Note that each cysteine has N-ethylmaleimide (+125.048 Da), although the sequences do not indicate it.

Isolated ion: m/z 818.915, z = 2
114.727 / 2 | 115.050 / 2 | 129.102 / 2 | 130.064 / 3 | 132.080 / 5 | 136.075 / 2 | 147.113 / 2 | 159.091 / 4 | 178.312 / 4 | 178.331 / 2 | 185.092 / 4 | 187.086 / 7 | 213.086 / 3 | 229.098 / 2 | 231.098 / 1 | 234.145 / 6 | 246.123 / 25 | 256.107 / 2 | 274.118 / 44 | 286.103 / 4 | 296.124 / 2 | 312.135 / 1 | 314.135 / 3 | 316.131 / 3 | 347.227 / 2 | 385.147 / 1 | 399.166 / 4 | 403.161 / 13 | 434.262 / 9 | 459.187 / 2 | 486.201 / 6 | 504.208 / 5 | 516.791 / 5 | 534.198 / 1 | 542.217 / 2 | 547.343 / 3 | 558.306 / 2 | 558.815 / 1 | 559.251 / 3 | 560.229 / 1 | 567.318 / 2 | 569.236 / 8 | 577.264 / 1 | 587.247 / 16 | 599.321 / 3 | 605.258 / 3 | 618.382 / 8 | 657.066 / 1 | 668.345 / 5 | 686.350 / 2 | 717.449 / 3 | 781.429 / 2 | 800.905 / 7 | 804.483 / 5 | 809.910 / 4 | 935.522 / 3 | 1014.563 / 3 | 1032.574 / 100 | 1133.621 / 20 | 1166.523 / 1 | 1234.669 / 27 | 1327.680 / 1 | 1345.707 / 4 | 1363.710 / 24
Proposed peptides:
* SWETTPMSVALSISK [0.99]
Bond coverage: 13 of 14 | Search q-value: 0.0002 | Residues the ladder does not order: S1-W2
Ions assigned:
| m/z | ion |
|---|---|
| 147.113 | y1 |
| 234.145 | y2 |
| 347.227 | y3 |
| 434.262 | y4 |
| 547.343 | y5 |
| 618.382 | y6 |
| 717.449 | y7 |
| 804.483 | y8 |
| 935.522 | y9 |
| 1032.574 | y10 |
| 516.791 | y10(2+) |
| 1133.621 | y11 |
| 567.318 | y11(2+) |
| 1234.669 | y12 |
| 1363.710 | y13 |
| 274.118 | b2 |
| 403.161 | b3 |
| 504.208 | b4 |
| 605.258 | b5 |
| 129.102 | y1-H2O |
| 1014.563 | y10-H2O |
| 558.306 | y11-H2O(2+) |
| 1345.707 | y13-H2O |
| 256.107 | b2-H2O |
| 385.147 | b3-H2O |
| 486.201 | b4-H2O |
| 587.247 | b5-H2O |
| 246.123 | a2 |
| 577.264 | a5 |
| 809.910 | parent-H2O(2+) |
| 213.086 | int ET-H2O |
| 229.098 | int PM |
| 231.098 | int ET |
| 316.131 | int WE |
| 599.321 | int PMSVAL |
| 159.091 | imm. W |

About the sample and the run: The study's record names Yarrowia lipolytica and Rhodotorula toruloides. Experimental condition: strain: IFO0880; material: cells; method: label-free data-dependent acquisition, Orbitrap Fusion Lumos. Cleavage enzyme: trypsin. Fragmentation method: HCD.